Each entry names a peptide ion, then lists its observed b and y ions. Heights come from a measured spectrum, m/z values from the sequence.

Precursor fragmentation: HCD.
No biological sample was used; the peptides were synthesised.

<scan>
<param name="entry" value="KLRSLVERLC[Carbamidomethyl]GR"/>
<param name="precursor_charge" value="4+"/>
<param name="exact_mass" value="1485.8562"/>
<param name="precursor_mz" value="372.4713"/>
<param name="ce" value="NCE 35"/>
<peak_list>
<peak m_z="453.594" int="999" ann="y11(3+)"/>
<peak m_z="419.248" int="609" ann="b10(3+)"/>
<peak m_z="175.119" int="563" ann="y1"/>
<peak m_z="545.295" int="133" ann="y9(2+)"/>
<peak m_z="445.237" int="124" ann="y7(2+)"/>
<peak m_z="395.703" int="97" ann="y6(2+)"/>
<peak m_z="415.900" int="71" ann="y10(3+)"/>
<peak m_z="392.171" int="60" ann="y3"/>
<peak m_z="505.255" int="56" ann="y4"/>
<peak m_z="331.182" int="55" ann="y5(2+)"/>
<peak m_z="501.779" int="37" ann="y8(2+)"/>
<peak m_z="242.186" int="32" ann="b2"/>
<peak m_z="232.140" int="29" ann="y2"/>
<peak m_z="297.161" int="13" ann="y7(3+)"/>
<peak m_z="200.139" int="12" ann="b5(3+)"/>
<peak m_z="253.131" int="10" ann="y4(2+)"/>
</peak_list>
</scan>

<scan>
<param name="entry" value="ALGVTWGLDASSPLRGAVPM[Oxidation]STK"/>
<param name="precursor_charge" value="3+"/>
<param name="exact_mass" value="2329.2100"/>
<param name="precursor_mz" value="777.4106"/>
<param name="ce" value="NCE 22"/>
<peak_list>
<peak m_z="995.507" int="999" ann="y19(2+)"/>
<peak m_z="851.943" int="858" ann="y17(2+)"/>
<peak m_z="944.983" int="543" ann="y18(2+)"/>
<peak m_z="341.218" int="394" ann="b4"/>
<peak m_z="766.891" int="319" ann="y15(2+)"/>
<peak m_z="242.150" int="304" ann="b3"/>
<peak m_z="1073.552" int="301" ann="y21(2+)"/>
<peak m_z="185.128" int="234" ann="b2"/>
<peak m_z="442.266" int="224" ann="b5"/>
<peak m_z="823.433" int="192" ann="y16(2+)"/>
<peak m_z="628.345" int="152" ann="b6"/>
<peak m_z="630.342" int="152" ann="y12(2+)"/>
<peak m_z="709.377" int="112" ann="y14(2+)"/>
<peak m_z="673.858" int="96" ann="y13(2+)"/>
<peak m_z="579.281" int="79" ann="y5"/>
<peak m_z="586.826" int="50" ann="y11(2+)"/>
<peak m_z="1045.041" int="50" ann="y20(2+)"/>
<peak m_z="685.367" int="49" ann="b7"/>
<peak m_z="913.478" int="44" ann="b9"/>
<peak m_z="798.451" int="43" ann="b8"/>
<peak m_z="749.386" int="21" ann="y7"/>
<peak m_z="762.912" int="20" ann="b15(2+)"/>
<peak m_z="984.515" int="18" ann="b10"/>
<peak m_z="147.113" int="16" ann="y1"/>
<peak m_z="1042.036" int="14" ann="b21(2+)"/>
<peak m_z="791.423" int="14" ann="b16(2+)"/>
<peak m_z="806.408" int="12" ann="y8"/>
</peak_list>
</scan>

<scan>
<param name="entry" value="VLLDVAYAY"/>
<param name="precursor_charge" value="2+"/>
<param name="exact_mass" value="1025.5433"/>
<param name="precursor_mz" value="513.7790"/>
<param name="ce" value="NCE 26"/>
<peak_list>
<peak m_z="182.081" int="999" ann="y1"/>
<peak m_z="253.118" int="369" ann="y2"/>
<peak m_z="845.477" int="236" ann="b8"/>
<peak m_z="611.376" int="225" ann="b6"/>
<peak m_z="774.440" int="214" ann="b7"/>
<peak m_z="213.160" int="97" ann="b2"/>
<peak m_z="441.271" int="90" ann="b4"/>
<peak m_z="540.339" int="51" ann="b5"/>
<peak m_z="416.182" int="38" ann="y3"/>
<peak m_z="326.244" int="18" ann="b3"/>
</peak_list>
</scan>

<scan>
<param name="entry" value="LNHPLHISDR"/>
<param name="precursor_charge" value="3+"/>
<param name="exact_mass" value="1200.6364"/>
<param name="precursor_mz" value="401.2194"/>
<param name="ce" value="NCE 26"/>
<peak_list>
<peak m_z="419.233" int="999" ann="y7(2+)"/>
<peak m_z="487.762" int="715" ann="y8(2+)"/>
<peak m_z="490.262" int="623" ann="y4"/>
<peak m_z="377.178" int="617" ann="y3"/>
<peak m_z="544.783" int="585" ann="y9(2+)"/>
<peak m_z="314.164" int="540" ann="y5(2+)"/>
<peak m_z="837.458" int="449" ann="y7"/>
<peak m_z="175.119" int="391" ann="y1"/>
<peak m_z="356.698" int="250" ann="b6(2+)"/>
<peak m_z="365.193" int="226" ann="b3"/>
<peak m_z="627.321" int="217" ann="y5"/>
<peak m_z="228.134" int="203" ann="b2"/>
<peak m_z="712.389" int="145" ann="b6"/>
<peak m_z="740.405" int="114" ann="y6"/>
<peak m_z="575.330" int="106" ann="b5"/>
<peak m_z="462.246" int="70" ann="b4"/>
<peak m_z="245.635" int="64" ann="y4(2+)"/>
<peak m_z="413.240" int="53" ann="b7(2+)"/>
<peak m_z="370.706" int="51" ann="y6(2+)"/>
</peak_list>
</scan>

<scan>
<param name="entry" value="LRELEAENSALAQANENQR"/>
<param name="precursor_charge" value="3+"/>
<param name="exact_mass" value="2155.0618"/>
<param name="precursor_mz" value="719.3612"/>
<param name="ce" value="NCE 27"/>
<peak_list>
<peak m_z="731.343" int="999" ann="y6"/>
<peak m_z="930.439" int="901" ann="y8"/>
<peak m_z="859.402" int="869" ann="y7"/>
<peak m_z="660.306" int="767" ann="y5"/>
<peak m_z="1113.553" int="685" ann="b10"/>
<peak m_z="1114.560" int="397" ann="y10"/>
<peak m_z="1043.523" int="379" ann="y9"/>
<peak m_z="557.280" int="366" ann="b10(2+)"/>
<peak m_z="521.762" int="365" ann="b9(2+)"/>
<peak m_z="522.265" int="286" ann="y9(2+)"/>
<peak m_z="613.822" int="272" ann="b11(2+)"/>
<peak m_z="1226.638" int="219" ann="b11"/>
<peak m_z="417.220" int="214" ann="y3"/>
<peak m_z="841.441" int="206" ann="b7"/>
<peak m_z="557.784" int="197" ann="y10(2+)"/>
<peak m_z="1297.675" int="182" ann="b12"/>
<peak m_z="546.263" int="161" ann="y4"/>
<peak m_z="649.341" int="148" ann="b12(2+)"/>
<peak m_z="641.362" int="143" ann="b5"/>
<peak m_z="748.889" int="142" ann="b14(2+)"/>
<peak m_z="430.204" int="131" ann="y7(2+)"/>
<peak m_z="465.723" int="128" ann="y8(2+)"/>
<peak m_z="712.399" int="123" ann="b6"/>
<peak m_z="713.370" int="122" ann="b13(2+)"/>
<peak m_z="175.119" int="100" ann="y1"/>
<peak m_z="955.484" int="94" ann="b8"/>
<peak m_z="478.246" int="89" ann="b8(2+)"/>
<peak m_z="1042.516" int="88" ann="b9"/>
<peak m_z="303.178" int="65" ann="y2"/>
<peak m_z="870.432" int="49" ann="b16(2+)"/>
<peak m_z="512.319" int="35" ann="b4"/>
<peak m_z="399.235" int="21" ann="b3"/>
<peak m_z="1201.592" int="21" ann="y11"/>
<peak m_z="1425.733" int="17" ann="b13"/>
<peak m_z="366.175" int="16" ann="y6(2+)"/>
<peak m_z="330.657" int="14" ann="y5(2+)"/>
<peak m_z="270.192" int="13" ann="b2"/>
<peak m_z="601.300" int="13" ann="y11(2+)"/>
<peak m_z="927.453" int="9" ann="b17(2+)"/>
<peak m_z="991.482" int="9" ann="b18(2+)"/>
<peak m_z="356.703" int="8" ann="b6(2+)"/>
<peak m_z="1496.770" int="8" ann="b14"/>
<peak m_z="1315.635" int="7" ann="y12"/>
</peak_list>
</scan>

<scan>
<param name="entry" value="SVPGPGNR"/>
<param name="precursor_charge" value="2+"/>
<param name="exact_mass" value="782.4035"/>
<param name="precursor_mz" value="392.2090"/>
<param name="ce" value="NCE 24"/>
<peak_list>
<peak m_z="299.159" int="999" ann="y6(2+)"/>
<peak m_z="597.310" int="279" ann="y6"/>
<peak m_z="500.258" int="96" ann="y5"/>
<peak m_z="443.236" int="83" ann="y4"/>
<peak m_z="187.108" int="61" ann="b2"/>
<peak m_z="222.122" int="57" ann="y4(2+)"/>
<peak m_z="175.119" int="19" ann="y1"/>
<peak m_z="346.183" int="8" ann="y3"/>
<peak m_z="284.160" int="5" ann="b3"/>
<peak m_z="250.632" int="4" ann="y5(2+)"/>
</peak_list>
</scan>

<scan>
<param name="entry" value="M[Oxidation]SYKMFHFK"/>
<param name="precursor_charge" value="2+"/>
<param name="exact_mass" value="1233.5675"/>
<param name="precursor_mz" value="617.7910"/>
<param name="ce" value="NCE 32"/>
<peak_list>
<peak m_z="147.113" int="999" ann="y1"/>
<peak m_z="294.181" int="683" ann="y2"/>
<peak m_z="709.349" int="476" ann="y5"/>
<peak m_z="837.444" int="373" ann="y6"/>
<peak m_z="471.204" int="371" ann="b7(2+)"/>
<peak m_z="1000.507" int="348" ann="y7"/>
<peak m_z="235.075" int="348" ann="b2"/>
<peak m_z="544.273" int="280" ann="y8(2+)"/>
<peak m_z="398.138" int="242" ann="b3"/>
<peak m_z="431.240" int="238" ann="y3"/>
<peak m_z="941.401" int="225" ann="b7"/>
<peak m_z="578.309" int="221" ann="y4"/>
<peak m_z="500.757" int="199" ann="y7(2+)"/>
<peak m_z="804.342" int="160" ann="b6"/>
</peak_list>
</scan>

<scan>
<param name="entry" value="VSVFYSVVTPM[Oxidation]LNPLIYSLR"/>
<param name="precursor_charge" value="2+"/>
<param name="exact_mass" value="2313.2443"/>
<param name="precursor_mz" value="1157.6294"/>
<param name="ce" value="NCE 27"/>
<peak_list>
<peak m_z="1332.734" int="999" ann="y11"/>
<peak m_z="1433.782" int="519" ann="y12"/>
<peak m_z="1532.850" int="415" ann="y13"/>
<peak m_z="538.298" int="181" ann="y4"/>
<peak m_z="782.408" int="144" ann="b7"/>
<peak m_z="1718.951" int="143" ann="y15"/>
<peak m_z="175.119" int="143" ann="y1"/>
<peak m_z="683.340" int="122" ann="b6"/>
<peak m_z="982.524" int="104" ann="b9"/>
<peak m_z="596.308" int="92" ann="b5"/>
<peak m_z="881.477" int="86" ann="b8"/>
<peak m_z="717.395" int="80" ann="y12(2+)"/>
</peak_list>
</scan>

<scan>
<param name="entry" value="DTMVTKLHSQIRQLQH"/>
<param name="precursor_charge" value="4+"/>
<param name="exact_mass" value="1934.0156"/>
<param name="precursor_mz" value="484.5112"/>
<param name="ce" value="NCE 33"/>
<peak_list>
<peak m_z="156.077" int="999" ann="y1"/>
<peak m_z="529.974" int="255" ann="y13(3+)"/>
<peak m_z="496.951" int="255" ann="y12(3+)"/>
<peak m_z="573.654" int="195" ann="y14(3+)"/>
<peak m_z="573.810" int="157" ann="y9(2+)"/>
<peak m_z="217.082" int="155" ann="b2"/>
<peak m_z="630.352" int="117" ann="y10(2+)"/>
<peak m_z="744.923" int="96" ann="y12(2+)"/>
<peak m_z="463.269" int="88" ann="y11(3+)"/>
<peak m_z="505.281" int="81" ann="y8(2+)"/>
<peak m_z="694.399" int="52" ann="y11(2+)"/>
<peak m_z="794.458" int="31" ann="y13(2+)"/>
<peak m_z="794.463" int="31" ann="y6"/>
<peak m_z="1009.554" int="20" ann="y8"/>
<peak m_z="420.570" int="20" ann="y10(3+)"/>
<peak m_z="382.876" int="20" ann="y9(3+)"/>
<peak m_z="284.135" int="16" ann="y2"/>
<peak m_z="348.122" int="15" ann="b3"/>
<peak m_z="607.337" int="13" ann="y15(3+)"/>
<peak m_z="461.764" int="11" ann="y7(2+)"/>
<peak m_z="922.522" int="10" ann="y7"/>
<peak m_z="551.303" int="10" ann="b14(3+)"/>
<peak m_z="397.219" int="9" ann="y3"/>
<peak m_z="397.735" int="7" ann="y6(2+)"/>
<peak m_z="681.379" int="7" ann="y5"/>
<peak m_z="1146.613" int="5" ann="y9"/>
<peak m_z="463.742" int="4" ann="b8(2+)"/>
<peak m_z="337.189" int="4" ann="y8(3+)"/>
</peak_list>
</scan>

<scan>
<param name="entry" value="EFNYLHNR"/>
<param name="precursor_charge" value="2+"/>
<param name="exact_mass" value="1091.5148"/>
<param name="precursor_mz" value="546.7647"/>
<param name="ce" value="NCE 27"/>
<peak_list>
<peak m_z="426.221" int="999" ann="y3"/>
<peak m_z="539.305" int="955" ann="y4"/>
<peak m_z="816.411" int="784" ann="y6"/>
<peak m_z="702.368" int="533" ann="y5"/>
<peak m_z="408.709" int="438" ann="y6(2+)"/>
<peak m_z="289.162" int="385" ann="y2"/>
<peak m_z="482.243" int="315" ann="y7(2+)"/>
<peak m_z="277.118" int="208" ann="b2"/>
<peak m_z="391.161" int="207" ann="b3"/>
<peak m_z="351.688" int="138" ann="y5(2+)"/>
<peak m_z="175.119" int="125" ann="y1"/>
<peak m_z="554.225" int="87" ann="b4"/>
<peak m_z="804.367" int="53" ann="b6"/>
<peak m_z="270.156" int="31" ann="y4(2+)"/>
<peak m_z="667.309" int="30" ann="b5"/>
<peak m_z="918.410" int="29" ann="b7"/>
<peak m_z="963.480" int="24" ann="y7"/>
</peak_list>
</scan>

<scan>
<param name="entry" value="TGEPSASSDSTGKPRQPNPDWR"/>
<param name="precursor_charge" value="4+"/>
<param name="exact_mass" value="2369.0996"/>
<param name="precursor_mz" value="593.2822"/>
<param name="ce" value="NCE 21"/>
<peak_list>
<peak m_z="695.003" int="999" ann="y19(3+)"/>
<peak m_z="288.119" int="247" ann="b3"/>
<peak m_z="159.076" int="102" ann="b2"/>
<peak m_z="662.652" int="53" ann="y18(3+)"/>
<peak m_z="609.963" int="47" ann="y16(3+)"/>
<peak m_z="361.198" int="44" ann="y2"/>
<peak m_z="757.025" int="35" ann="y21(3+)"/>
<peak m_z="738.017" int="29" ann="y20(3+)"/>
<peak m_z="633.642" int="20" ann="y17(3+)"/>
<peak m_z="580.952" int="13" ann="y15(3+)"/>
<peak m_z="670.643" int="10" ann="b20(3+)"/>
<peak m_z="583.297" int="9" ann="y9(2+)"/>
<peak m_z="513.599" int="7" ann="y13(3+)"/>
<peak m_z="385.172" int="7" ann="b4"/>
<peak m_z="543.241" int="6" ann="b6"/>
<peak m_z="769.895" int="5" ann="y13(2+)"/>
<peak m_z="675.855" int="5" ann="y11(2+)"/>
<peak m_z="551.941" int="3" ann="y14(3+)"/>
</peak_list>
</scan>